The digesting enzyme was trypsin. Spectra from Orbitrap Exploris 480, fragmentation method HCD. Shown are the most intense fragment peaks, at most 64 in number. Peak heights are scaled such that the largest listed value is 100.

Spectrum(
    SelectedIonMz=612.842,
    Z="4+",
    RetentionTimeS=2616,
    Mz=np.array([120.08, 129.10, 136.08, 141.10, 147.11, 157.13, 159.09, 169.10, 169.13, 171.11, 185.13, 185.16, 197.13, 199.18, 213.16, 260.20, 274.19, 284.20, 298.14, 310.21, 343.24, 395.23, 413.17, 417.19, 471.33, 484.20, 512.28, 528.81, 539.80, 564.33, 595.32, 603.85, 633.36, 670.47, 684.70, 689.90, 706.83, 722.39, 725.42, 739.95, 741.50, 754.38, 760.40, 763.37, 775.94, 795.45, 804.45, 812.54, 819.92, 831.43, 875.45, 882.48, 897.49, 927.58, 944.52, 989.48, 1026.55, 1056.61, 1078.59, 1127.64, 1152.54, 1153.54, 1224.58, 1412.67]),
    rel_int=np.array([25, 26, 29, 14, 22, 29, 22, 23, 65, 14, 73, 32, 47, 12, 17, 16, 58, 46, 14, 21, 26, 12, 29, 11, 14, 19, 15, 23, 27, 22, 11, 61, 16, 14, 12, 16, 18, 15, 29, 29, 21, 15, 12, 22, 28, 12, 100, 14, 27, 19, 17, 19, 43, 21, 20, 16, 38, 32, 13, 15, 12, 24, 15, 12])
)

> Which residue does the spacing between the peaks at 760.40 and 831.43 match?
The match is alanine (A): gap 71.03, residue mass 71.04.

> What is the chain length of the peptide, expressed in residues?
Number of residues: 25.

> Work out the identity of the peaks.
157.13	a2
159.09	immonium W
185.13	b2
274.19	y2
284.20	b3
633.36	y12++
684.70	y21+++
689.90	y13++
722.39	y22+++
725.42	y14++
760.40	y7
775.94	y15++
795.45	y16-H2O++
804.45	y16++
831.43	y8
897.49	y17++
944.52	y9
1026.55	y21++

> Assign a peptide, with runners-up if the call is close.
IAVLGGGSWGTALAHLLAGKGEDVR
Estimated probability: 99%
Also possible: n/a

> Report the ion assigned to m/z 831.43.
The signal at m/z 831.43 corresponds to y8, namely the last 8 residues (AGKGEDVR), charge 1+.

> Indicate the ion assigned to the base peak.
Identity of m/z 804.45: y16++ - the last 16 residues (GTALAHLLAGKGEDVR), charge 2+.

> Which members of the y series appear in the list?
y2, y7, y8, y9, y12, y13, y14, y15, y16, y17, y21 and y22.